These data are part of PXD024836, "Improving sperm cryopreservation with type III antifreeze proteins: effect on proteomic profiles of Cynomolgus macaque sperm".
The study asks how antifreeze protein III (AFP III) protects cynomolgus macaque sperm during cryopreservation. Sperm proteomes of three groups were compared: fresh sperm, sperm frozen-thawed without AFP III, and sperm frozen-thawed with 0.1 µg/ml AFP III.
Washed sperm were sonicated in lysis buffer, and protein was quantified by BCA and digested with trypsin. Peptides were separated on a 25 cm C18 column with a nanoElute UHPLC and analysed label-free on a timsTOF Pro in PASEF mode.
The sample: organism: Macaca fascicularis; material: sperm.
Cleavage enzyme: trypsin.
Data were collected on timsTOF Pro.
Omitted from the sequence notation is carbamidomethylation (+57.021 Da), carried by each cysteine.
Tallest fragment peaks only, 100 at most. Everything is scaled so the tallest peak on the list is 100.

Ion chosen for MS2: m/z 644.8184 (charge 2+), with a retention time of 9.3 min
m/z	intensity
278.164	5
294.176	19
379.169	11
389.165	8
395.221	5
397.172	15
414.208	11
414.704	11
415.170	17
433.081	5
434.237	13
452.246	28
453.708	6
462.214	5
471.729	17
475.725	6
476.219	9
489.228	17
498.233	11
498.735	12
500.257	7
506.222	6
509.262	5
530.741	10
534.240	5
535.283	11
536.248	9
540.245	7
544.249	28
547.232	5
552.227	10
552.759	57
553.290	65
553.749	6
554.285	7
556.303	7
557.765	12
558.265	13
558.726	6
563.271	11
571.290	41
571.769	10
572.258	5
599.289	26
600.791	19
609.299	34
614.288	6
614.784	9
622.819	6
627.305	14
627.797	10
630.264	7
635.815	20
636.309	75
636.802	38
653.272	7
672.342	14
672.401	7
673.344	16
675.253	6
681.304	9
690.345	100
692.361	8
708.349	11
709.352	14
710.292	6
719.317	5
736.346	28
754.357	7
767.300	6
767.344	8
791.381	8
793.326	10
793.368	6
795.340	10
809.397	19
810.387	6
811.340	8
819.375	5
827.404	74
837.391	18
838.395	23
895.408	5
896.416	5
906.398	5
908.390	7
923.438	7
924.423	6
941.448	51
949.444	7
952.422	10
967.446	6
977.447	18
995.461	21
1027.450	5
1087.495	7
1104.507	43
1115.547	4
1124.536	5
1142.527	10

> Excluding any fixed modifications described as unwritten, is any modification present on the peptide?
No, none.

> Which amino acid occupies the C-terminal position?
Lysine [K].

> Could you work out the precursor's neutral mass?
1287.622 Da [(m/z − 1.00728) × 2].

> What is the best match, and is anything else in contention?
ALYNHHTGTFK [0.99]

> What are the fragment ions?
294.176 y2, 395.221 y3, 452.246 y4, 553.290 y5, 690.345 y6, 827.404 y7, 414.208 y7++, 941.448 y8, 1104.507 y9, 552.759 y9++, 609.299 y10++, 599.289 b5, 736.346 b6, 837.391 b7, 995.461 b9, 498.233 b9++, 1142.527 b10, 571.769 b10++, 434.237 y4-H2O, 535.283 y5-H2O, 672.342 y6-H2O, 809.397 y7-H2O, 810.387 y7-NH3, 923.438 y8-H2O, 924.423 y8-NH3, 1087.495 y9-NH3, 544.249 y9-NH3++, 600.791 y10-NH3++, 719.317 b6-NH3, 819.375 b7-H2O, 977.447 b9-H2O, 489.228 b9-H2O++, 571.290 a5, 708.349 a6, 635.815 p-H2O++, 636.309 p-NH3++, 389.165 int NHH, 415.170 int YNH, 552.227 int YNHH, 498.735 b9++ M+1

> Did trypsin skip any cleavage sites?
Count: 0.

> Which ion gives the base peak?
The signal at m/z 690.345 is annotated y6: the last 6 residues (HTGTFK), charge 1+.

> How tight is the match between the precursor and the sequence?
The m/z calculates to 644.8253, so the error is -10.7 ppm.

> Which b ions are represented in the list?
b5, b6, b7, b9 and b10.